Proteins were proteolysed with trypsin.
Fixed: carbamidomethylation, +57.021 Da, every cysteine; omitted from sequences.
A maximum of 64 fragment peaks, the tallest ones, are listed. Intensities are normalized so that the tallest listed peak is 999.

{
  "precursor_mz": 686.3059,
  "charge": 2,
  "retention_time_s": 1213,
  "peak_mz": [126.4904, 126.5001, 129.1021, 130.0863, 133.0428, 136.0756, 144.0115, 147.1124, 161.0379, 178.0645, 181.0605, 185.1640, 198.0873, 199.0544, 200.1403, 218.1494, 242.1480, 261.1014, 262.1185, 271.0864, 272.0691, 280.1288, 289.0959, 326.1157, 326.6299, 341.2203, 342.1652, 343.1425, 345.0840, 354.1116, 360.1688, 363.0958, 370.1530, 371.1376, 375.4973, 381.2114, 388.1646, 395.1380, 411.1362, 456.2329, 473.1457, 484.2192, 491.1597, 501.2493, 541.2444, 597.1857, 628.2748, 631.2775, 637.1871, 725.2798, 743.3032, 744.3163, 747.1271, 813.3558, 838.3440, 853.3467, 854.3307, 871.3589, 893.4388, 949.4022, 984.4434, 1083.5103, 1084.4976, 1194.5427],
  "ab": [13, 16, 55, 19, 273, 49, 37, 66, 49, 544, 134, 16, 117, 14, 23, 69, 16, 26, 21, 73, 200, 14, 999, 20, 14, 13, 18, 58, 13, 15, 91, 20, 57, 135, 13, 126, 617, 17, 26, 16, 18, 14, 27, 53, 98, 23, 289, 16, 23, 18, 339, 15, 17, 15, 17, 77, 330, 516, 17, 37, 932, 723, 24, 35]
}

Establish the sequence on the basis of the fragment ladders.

The neutral mass is 1370.597 Da for the 2+ precursor at m/z 686.3059.

y series (read from the C-terminus; start 19.018, water plus a proton):
y1 147.1124: +128.0946 = K
y2 218.1494: +71.0370 = A
y3 381.2114: +163.0620 = Y
y4 541.2444: +160.0330 = C(+57.02)
y5 628.2748: +87.0304 = S
y6 743.3032: +115.0284 = D
y7 871.3589: +128.0557 = Q
y8 984.4434: +113.0845 = L/I
y9 1083.5103: +99.0669 = V
Difference between MH+ and the last y ion: 288.09 = a gap, perhaps C(+57.02) + Q

With a proton (1.007) as the starting point, the b ladder from the N-terminus reads:
b2 289.0959: +288.0886 = a gap, perhaps C(+57.02) + Q
b3 388.1646: +99.0687 = V
b4 501.2493: +113.0847 = L/I

These steps get as far as [288.0886 Da]VLQDSCYAK, leaving the gaps open. I and L are not distinguished.

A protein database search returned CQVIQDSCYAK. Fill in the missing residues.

288.0886: C[Carbamidomethyl]Q, 288.089 by calculation
Calculated mass 1370.596 Da; observed 1370.597 Da.

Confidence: high, 99%
Annotation:
y1-H2O	129.1021
y1-NH3	130.0863
a1	133.0428
imm. Y	136.0756
y1	147.1124
y2-H2O	200.1403
y2	218.1494
int(IQ)	242.1480
a2	261.1014
b2-H2O	271.0864
b2-NH3	272.0691
b2	289.0959
int(QVI)	341.2203
int(DSC-H2O)	345.0840
a3	360.1688
int(DSC)	363.0958
b3-H2O	370.1530
b3-NH3	371.1376
y3	381.2114
b3	388.1646
int(CYA)	395.1380
b4-NH3	484.2192
b4	501.2493
y4	541.2444
y5	628.2748
y6	743.3032
b7-H2O	813.3558
y7-H2O	853.3467
y7-NH3	854.3307
y7	871.3589
y8	984.4434
y9	1083.5103
y10-NH3	1194.5427